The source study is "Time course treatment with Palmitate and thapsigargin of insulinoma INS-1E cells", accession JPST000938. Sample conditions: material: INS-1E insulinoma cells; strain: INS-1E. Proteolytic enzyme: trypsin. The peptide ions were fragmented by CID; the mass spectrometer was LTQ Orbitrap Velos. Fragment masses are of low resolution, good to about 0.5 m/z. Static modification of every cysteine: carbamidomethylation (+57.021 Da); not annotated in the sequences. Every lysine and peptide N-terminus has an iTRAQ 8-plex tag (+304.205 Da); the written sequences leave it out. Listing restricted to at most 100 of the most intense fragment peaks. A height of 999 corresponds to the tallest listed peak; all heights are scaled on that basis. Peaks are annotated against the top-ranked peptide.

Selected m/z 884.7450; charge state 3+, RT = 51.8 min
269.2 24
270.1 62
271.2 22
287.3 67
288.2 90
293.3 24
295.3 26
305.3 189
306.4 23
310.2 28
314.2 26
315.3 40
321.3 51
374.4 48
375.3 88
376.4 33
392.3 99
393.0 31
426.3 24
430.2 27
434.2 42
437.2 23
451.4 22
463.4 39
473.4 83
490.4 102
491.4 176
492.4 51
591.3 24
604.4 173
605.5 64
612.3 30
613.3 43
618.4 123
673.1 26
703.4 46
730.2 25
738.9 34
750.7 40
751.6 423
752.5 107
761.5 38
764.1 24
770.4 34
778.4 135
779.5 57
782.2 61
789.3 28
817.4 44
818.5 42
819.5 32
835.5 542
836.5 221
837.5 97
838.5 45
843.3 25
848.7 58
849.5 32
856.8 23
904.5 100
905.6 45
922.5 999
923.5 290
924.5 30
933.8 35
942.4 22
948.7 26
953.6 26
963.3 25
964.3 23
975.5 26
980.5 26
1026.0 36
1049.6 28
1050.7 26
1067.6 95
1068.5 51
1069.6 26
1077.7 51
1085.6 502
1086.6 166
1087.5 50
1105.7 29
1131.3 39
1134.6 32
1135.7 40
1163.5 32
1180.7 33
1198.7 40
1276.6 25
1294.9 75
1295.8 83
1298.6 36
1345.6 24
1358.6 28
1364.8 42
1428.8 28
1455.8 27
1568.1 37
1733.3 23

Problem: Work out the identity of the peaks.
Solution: y2 (288.2), y3 (375.3), y4 (490.4), y5 (618.4), y6 (778.4), y7 (835.5), y8 (922.5), y9 (1085.6), y10 (1198.7), y11 (1358.6), b1 (392.3), b2 (491.4), b3 (604.4), b4 (751.6), b7 (1077.7), b9 (1294.9), y6-NH3 (761.5), y7-H2O (817.4), y8-H2O (904.5), y9-H2O (1067.6), a2 (463.4), b2-H2O or y4-NH3 (473.4), b2 13C (492.4), b3 13C (605.5), b4 13C (752.5), y6 13C (779.5), y7 13C (836.5), y8-H2O 13C (905.6), y8 13C (923.5), y9 13C (1086.6)

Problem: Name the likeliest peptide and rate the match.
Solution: SVLFNPDGCCLYSGCQDSLR
Certainty: 0.99

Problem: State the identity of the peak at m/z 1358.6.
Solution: Identity of m/z 1358.6: y11 - the last 11 residues (CLYSGCQDSLR), charge 1+.

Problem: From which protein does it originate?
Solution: Katanin p80 WD40 repeat-containing subunit B1 (Katnb1, A0A0G2JX20, Rattus norvegicus), residues 236 to 255.

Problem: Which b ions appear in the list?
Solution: b1, b2, b3, b4, b7 and b9.

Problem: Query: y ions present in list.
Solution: y2, y3, y4, y5, y6, y7, y8, y9, y10 and y11.